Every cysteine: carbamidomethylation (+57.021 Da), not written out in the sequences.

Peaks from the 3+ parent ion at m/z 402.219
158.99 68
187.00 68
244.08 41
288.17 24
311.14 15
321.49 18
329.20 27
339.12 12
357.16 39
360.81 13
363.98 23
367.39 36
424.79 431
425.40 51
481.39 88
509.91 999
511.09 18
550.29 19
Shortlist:
- DAGLGARFELR [0.99]
Molecular formula: C52H85N17O16; Calculated mass: 1203.6360 Da; Matched intensity: 91%; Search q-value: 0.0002; Protein match: Phosphoribosylformylglycinamidine synthase (ade3, O14228); Protein positions: 523-533
Fragment assignments: a2 = 158.99, b2 = 187.00, b3 = 244.08, y2 = 288.17, a4 = 329.20, b4 = 357.16, y10^3 = 363.98, y7^2 = 424.79, y8^2 = 481.39, y9^2 = 509.91

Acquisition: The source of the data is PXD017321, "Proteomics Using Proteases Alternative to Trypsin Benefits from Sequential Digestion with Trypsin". The sample comes from Schizosaccharomyces pombe OY26. The sample: strain: oy26; material: whole cell lysate; extract: in-gel digest with AspN. Protease: Asp-N. Spectra were acquired by CID fragmentation; the instrument was LTQ Orbitrap Elite. Expect fragment mass errors of up to 0.5 m/z.